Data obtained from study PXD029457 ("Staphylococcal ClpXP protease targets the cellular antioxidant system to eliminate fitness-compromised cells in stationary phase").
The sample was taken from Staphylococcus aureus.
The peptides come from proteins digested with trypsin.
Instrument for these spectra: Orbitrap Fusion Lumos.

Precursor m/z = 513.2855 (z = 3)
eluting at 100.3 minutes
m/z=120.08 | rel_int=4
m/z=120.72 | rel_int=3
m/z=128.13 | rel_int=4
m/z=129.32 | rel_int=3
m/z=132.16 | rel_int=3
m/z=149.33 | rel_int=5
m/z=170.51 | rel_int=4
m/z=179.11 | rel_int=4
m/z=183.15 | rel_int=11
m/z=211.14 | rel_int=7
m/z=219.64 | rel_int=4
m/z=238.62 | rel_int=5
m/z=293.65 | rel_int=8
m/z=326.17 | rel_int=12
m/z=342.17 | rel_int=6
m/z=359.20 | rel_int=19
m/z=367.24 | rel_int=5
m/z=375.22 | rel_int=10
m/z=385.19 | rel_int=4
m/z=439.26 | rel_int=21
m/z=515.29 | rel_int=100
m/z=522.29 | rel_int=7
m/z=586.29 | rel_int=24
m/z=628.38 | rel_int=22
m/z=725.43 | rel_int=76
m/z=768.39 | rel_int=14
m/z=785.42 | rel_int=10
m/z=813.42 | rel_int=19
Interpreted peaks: 359.20 = y3, 515.29 = y5, 628.38 = y6, 725.43 = y7, 211.14 = b2, 326.17 = b3, 439.26 = b4, 586.29 = b5, 813.42 = b7, 342.17 = y3-17, 522.29 = b5-64, 183.15 = a2, 785.42 = a7
Proposed peptide: PIDIM(ox)LNPLGVPSR [near certain, 99%]
Modifications: oxidation on M5; Mass error: +0.8 ppm; Backbone bonds with an ion: 8 of 13; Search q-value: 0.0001; Neutral mass: 1536.835 Da; Order taken from the database: P1-I2, L6-N7, G10-V11, P12-R14